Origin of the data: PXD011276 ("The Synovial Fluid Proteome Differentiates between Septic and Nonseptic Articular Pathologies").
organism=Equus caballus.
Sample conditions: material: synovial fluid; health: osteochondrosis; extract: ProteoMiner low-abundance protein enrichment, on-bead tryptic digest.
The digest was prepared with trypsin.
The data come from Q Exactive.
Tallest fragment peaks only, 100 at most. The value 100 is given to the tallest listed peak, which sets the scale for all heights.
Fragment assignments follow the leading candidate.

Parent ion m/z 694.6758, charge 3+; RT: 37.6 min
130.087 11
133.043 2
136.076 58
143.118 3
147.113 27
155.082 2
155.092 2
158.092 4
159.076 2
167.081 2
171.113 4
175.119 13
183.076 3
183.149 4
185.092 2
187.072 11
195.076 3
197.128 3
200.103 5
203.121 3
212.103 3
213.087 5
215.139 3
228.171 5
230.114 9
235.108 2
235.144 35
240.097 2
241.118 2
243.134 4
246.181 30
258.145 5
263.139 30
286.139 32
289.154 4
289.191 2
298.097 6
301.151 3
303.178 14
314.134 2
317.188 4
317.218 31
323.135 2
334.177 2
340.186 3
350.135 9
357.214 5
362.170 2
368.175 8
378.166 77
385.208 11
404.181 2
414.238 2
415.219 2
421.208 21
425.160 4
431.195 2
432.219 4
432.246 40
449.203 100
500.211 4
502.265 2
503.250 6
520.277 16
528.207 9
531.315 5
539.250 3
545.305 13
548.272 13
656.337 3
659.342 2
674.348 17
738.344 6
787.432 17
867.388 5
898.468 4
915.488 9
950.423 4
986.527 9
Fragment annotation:
175.119 y1
303.178 y2
432.219 y3
545.305 y4
674.348 y5
787.432 y6
915.488 y7
986.527 y8
368.175 b3
528.207 b4
738.344 b6
867.388 b7
158.092 y1-NH3
656.337 y5-H2O
898.468 y7-NH3
950.423 b8-H2O
203.121 a2
500.211 a4
133.043 imm. C(cam)
Peptide: MVHC[Carbamidomethyl]PIETQAQLELEQR (confidence 99%)
Formula: C87H144N26O29S2; Precursor error: +1.0 ppm; Bonds covered: 12 of 16; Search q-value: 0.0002; Protein match: Retinoic acid receptor responder protein 2 (RARRES2, F7C5F1); Position in protein: 173-189; Organism: Equus caballus; Observed mass: 2081.006 Da